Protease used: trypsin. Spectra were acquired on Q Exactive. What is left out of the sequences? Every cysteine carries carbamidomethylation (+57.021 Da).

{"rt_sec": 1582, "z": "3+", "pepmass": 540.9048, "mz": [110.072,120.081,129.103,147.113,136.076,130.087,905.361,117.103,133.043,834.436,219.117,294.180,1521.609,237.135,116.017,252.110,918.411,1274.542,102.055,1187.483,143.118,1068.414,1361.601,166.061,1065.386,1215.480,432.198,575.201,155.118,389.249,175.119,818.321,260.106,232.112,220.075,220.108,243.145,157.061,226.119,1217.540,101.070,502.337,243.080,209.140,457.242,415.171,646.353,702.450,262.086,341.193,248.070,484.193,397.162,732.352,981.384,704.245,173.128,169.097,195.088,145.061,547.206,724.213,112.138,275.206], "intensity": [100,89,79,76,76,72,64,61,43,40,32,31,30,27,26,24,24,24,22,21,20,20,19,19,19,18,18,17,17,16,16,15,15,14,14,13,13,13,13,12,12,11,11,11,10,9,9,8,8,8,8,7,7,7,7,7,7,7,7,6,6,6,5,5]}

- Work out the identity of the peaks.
  147.113	y1 +K
294.180	y2 +F
457.242	y3 +Y
1217.540	y10
1274.542	y11 +G
1361.601	y12 +S
1521.609	y13 +C
260.106	b2 +VC
129.103	y1-H2O
130.087	y1-NH3
232.112	a2
102.055	imm. E
120.081	imm. F
133.043	imm. C(cam)
136.076	imm. Y

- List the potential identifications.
  VCSGGSSEREDYFK
ID confidence: 0.99
Runners-up: none
Probable second peptide in the scan: HNYCETDSLINKK/3 at m/z 541.26, with b2 252.110, y2 275.206, y3 389.249, b3 415.171, y4 502.337, b4 575.201, y6 702.450, b5 704.245